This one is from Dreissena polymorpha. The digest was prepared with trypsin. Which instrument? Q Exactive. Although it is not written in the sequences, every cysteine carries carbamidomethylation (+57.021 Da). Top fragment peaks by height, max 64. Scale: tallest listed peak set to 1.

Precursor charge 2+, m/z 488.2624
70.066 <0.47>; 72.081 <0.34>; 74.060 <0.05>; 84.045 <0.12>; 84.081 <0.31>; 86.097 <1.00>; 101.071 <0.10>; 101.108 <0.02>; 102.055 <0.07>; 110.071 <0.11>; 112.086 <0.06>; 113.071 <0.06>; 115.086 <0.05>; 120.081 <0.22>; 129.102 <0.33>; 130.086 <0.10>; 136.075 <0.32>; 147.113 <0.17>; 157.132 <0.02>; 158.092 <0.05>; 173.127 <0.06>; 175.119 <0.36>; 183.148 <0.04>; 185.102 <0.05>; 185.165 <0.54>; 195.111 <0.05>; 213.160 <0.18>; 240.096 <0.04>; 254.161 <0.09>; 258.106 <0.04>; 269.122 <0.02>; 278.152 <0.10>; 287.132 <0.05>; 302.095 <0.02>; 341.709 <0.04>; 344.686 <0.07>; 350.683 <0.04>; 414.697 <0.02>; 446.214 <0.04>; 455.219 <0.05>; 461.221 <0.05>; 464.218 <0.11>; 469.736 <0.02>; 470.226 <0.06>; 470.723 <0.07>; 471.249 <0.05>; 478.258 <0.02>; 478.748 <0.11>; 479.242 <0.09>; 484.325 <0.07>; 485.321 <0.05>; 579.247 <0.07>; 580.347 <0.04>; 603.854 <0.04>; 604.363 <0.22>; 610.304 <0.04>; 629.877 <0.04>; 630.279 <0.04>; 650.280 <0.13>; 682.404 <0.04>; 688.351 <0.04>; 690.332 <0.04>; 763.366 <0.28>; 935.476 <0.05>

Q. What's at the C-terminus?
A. Lysine, symbol K.

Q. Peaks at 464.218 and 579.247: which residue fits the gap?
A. A residue mass of 115.027, that of aspartate (D), matches the observed gap of 115.029.

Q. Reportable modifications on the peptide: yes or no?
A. No, none.

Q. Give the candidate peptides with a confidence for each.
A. VILADGEMK
Chance of being right: 0.99

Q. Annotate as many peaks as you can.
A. imm. L/I = 86.097 | a(2) = 185.165 | imm. V = 72.081 | y(1)-H2O = 129.102 | imm. K-NH3 = 84.081 | y(7) = 763.366 | b(2) = 213.160 | y(1) = 147.113 | y(6) = 650.280 | imm. E-H2O = 84.045 | y(4) = 464.218 | y(1)-NH3 = 130.086 | y(2) = 278.152 | imm. E = 102.055 | y(5) = 579.247 | imm. K = 101.108

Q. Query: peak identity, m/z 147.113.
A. Ion: y(1). m/z: 147.113. Corresponds to the last residue (K), charge 1+.

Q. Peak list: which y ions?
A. y1, y2, y4, y5, y6 and y7.

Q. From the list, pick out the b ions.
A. b2.

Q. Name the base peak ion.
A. The peak at m/z 86.097 comes from imm. L/I, that is, the immonium ion of leucine or isoleucine.